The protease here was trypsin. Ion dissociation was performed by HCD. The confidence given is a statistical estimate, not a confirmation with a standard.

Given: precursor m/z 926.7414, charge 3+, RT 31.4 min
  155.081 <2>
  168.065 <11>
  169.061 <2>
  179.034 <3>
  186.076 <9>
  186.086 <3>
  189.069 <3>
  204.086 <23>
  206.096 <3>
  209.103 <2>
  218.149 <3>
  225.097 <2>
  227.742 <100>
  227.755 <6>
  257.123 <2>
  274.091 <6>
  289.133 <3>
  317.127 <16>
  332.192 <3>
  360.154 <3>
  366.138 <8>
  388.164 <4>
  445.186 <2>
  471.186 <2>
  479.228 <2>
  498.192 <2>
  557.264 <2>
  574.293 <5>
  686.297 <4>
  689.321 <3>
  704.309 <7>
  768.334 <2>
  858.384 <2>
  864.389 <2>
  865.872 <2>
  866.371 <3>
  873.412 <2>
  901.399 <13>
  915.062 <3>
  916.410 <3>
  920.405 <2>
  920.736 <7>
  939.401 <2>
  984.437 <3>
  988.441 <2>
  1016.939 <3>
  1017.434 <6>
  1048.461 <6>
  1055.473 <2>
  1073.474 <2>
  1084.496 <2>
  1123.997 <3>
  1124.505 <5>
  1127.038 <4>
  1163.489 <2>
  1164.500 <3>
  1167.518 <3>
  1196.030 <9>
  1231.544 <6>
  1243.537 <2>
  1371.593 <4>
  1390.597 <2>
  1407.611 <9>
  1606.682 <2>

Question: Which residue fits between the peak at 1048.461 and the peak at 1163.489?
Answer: The spacing of 115.028 matches aspartate (D), whose residue mass is 115.027.

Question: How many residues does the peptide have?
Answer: Its length is 26 residues.

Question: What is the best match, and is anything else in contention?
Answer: MGQAGSTISN[+0.9840]SHAQPFDFPDDNQNAK, 90%

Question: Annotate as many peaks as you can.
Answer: 189.069: b(2), 218.149: y(2), 257.123: internal GQA, 289.133: a(3), 317.127: b(3), 332.192: y(3), 360.154: internal PFD, 388.164: b(4), 445.186: b(5), 557.264: y(5)-NH3, 574.293: y(5), 686.297: b(14)++, 689.321: y(6), 704.309: y(12)++, 768.334: y(13)++, 865.872: b(17)++, 866.371: b(17)++ isotope, 901.399: y(8), 920.736: precursor-H2O+++, 939.401: b(18)++, 1016.939: y(18)++, 1017.434: b(11)-H2O, 1048.461: y(9), 1073.474: y(19)++, 1123.997: y(20)++, 1124.505: y(20)++ isotope, 1163.489: y(10), 1164.500: y(10) isotope, 1167.518: y(21)++, 1196.030: y(22)++, 1231.544: y(23)++, 1243.537: b(13), 1371.593: b(14), 1390.597: y(12)-NH3, 1407.611: y(12)

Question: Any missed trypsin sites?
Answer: It has none.